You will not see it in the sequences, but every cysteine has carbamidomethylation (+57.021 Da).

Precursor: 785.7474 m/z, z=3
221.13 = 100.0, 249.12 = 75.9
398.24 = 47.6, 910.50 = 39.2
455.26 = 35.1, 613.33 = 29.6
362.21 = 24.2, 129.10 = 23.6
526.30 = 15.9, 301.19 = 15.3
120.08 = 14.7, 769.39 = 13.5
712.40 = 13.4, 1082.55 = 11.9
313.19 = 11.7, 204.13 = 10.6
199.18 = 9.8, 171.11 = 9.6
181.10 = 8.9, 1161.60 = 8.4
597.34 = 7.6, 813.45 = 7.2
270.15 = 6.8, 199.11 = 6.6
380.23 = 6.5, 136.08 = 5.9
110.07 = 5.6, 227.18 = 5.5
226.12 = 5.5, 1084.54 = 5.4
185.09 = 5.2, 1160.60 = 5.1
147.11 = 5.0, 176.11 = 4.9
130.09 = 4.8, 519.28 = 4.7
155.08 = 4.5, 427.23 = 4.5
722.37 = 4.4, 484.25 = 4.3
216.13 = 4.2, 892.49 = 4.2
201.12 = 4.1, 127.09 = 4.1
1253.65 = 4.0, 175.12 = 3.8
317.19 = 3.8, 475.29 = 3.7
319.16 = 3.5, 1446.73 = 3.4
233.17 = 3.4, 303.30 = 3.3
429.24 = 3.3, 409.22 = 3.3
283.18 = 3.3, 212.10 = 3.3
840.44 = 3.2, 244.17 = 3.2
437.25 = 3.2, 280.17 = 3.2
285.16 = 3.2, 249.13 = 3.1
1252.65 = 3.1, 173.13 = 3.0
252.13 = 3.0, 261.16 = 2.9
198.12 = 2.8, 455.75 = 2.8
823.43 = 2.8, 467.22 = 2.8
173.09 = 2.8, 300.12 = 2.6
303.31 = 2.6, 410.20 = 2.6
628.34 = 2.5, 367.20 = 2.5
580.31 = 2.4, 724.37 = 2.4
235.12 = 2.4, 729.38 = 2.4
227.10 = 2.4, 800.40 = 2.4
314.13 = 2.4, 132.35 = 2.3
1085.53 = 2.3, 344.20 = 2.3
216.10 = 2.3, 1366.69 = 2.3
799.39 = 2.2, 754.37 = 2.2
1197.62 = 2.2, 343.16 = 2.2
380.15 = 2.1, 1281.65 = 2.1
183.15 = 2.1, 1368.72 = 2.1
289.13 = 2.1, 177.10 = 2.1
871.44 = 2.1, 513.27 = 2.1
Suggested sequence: TFILSDPSKNGIGDPTVSAGPPGK (0.99)
Molecular formula: C104H167N27O35; Precursor error: +3.6 ppm; Share of listed intensity explained: 80%; Backbone bonds with an ion: 18 of 23; Organism: Mus musculus; Measured neutral mass: 2354.220 Da; Cleavage: one end was not made by the enzyme; Residues the ladder does not order: T1-F2, S5-K9
Peak assignments:
- 120.08: F immonium
- 127.09: internal GP-CO
- 129.10: y1-H2O
- 130.09: y1-NH3
- 147.11: y1
- 155.08: internal GP
- 171.11: internal GI
- 173.13: internal LS-CO
- 181.10: internal PT-H2O
- 185.09: internal PS
- 198.12: internal SK-H2O
- 199.11: internal PT
- 199.18: internal IL-CO
- 201.12: internal LS
- 204.13: y2
- 216.10: internal SAG
- 216.13: internal SK
- 221.13: a2
- 226.12: internal AGP
- 227.18: internal IL
- 233.17: internal FI-CO
- 249.12: b2
- 252.13: internal GPP
- 261.16: internal FI
- 283.18: y3-H2O
- 285.16: internal NGI
- 300.12: internal SDP
- 301.19: y3
- 313.19: internal PSK
- 314.13: internal DPT
- 343.16: internal GIGD
- 344.20: b3-H2O
- 362.21: b3
- 380.23: y4-H2O
- 398.24: y4
- 427.23: internal PSKN
- 429.24: internal ILSD
- 455.26: y5
- 455.75: y10++
- 475.29: b4
- 484.25: internal PSKNG
- 513.27: y11++
- 526.30: y6
- 597.34: internal PSKNGI
- 613.33: y7
- 628.34: b12-H2O++
- 712.40: y8
- 813.45: y9
- 892.49: y10-H2O
- 910.50: y10
- 1082.55: y12
- 1160.60: b11
- 1252.65: y14
- 1253.65: y14 13C
- 1366.69: y15

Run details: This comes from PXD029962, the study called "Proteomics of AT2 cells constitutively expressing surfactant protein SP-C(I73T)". Sample: Mus musculus. The sample: strain: C57BL/6J; material: isolated lung alveolar type 2 cells; genotype: Sftpc I73T knock-in (I73T/CreERT). Protein cleavage by trypsin. Acquisition: HCD on Q Exactive HF.